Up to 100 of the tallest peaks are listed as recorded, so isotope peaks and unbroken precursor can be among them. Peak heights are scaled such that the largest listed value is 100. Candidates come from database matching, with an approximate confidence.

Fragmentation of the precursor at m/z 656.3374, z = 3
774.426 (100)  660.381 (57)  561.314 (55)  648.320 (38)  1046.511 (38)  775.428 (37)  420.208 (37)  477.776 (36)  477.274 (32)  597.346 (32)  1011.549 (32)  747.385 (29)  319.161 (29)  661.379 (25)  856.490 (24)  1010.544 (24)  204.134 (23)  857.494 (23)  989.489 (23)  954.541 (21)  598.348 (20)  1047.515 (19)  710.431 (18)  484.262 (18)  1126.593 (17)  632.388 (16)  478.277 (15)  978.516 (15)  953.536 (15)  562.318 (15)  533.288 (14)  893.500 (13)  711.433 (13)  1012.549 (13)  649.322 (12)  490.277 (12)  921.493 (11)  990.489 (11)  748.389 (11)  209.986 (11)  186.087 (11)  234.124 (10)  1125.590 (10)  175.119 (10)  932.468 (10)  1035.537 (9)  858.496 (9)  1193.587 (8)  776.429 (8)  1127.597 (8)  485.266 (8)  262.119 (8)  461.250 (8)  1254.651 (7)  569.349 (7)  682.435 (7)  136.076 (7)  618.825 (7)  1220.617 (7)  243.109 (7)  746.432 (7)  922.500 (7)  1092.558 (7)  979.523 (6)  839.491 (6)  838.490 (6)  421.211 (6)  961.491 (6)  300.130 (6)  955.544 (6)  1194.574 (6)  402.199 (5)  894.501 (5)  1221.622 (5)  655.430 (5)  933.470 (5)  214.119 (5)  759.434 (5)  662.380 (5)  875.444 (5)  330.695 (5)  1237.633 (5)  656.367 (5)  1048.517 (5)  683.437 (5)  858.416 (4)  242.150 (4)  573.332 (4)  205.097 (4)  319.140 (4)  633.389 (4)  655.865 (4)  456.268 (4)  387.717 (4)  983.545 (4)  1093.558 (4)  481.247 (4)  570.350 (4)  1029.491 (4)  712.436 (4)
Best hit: RGLYAVNFGGGQVDITN(+0.98)GK, 99%
Calculated mass: 1965.9908 Da
Matched intensity: 62%
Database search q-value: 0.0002
Protein: Metalloprotease TldD (tldD, Q0KCK6)
Species: Cupriavidus necator
Stretches of unproven order: R1-Y4, G18-K19
Fragment assignments:
y2+ 204.134
y3+ 319.161
y4+ 420.208
y5+ 533.288
y6+ 648.320
y7+ 747.385
y8+ 875.444
y9+ 932.468
y10+ 989.489
y11+ 1046.511
y12+ 1193.587
b4+ 490.277
b5+ 561.314
b6+ 660.381
b6++ 330.695
b7+ 774.426
b7++ 387.717
b8+ 921.493
b8++ 461.250
b9+ 978.516
b10+ 1035.537
b11+ 1092.558
b12+ 1220.617
y4-H2O+ 402.199
y8-NH3+ 858.416
y11-NH3+ 1029.491
b9-NH3+ 961.491
b9-NH3++ 481.247
a6+ 632.388
a7+ 746.432
a8+ 893.500
GQ internal 186.087
FG internal 205.097
VN internal 214.119
NF-CO internal 234.124
GGQ internal 243.109
NF internal 262.119
GGGQ internal 300.130
NFG internal 319.140
immonium Y 136.076
y4+ isotope 421.211
b5+ isotope 562.318
a6+ isotope 633.389
y6+ isotope 649.322
b6+ isotope 661.379
b6+ 2nd isotope 662.380
y7+ isotope 748.389
b7+ isotope 775.428
b7+ 2nd isotope 776.429
a8+ isotope 894.501
b8+ isotope 922.500
y9+ isotope 933.470
b9+ isotope 979.523
y10+ isotope 990.489
y11+ isotope 1047.515
y11+ 2nd isotope 1048.517
b11+ isotope 1093.558
b12+ isotope 1221.622

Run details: The origin of the sample is Cupriavidus necator H16. Digestion: trypsin. Fragmentation by HCD; spectra measured on Q Exactive HF.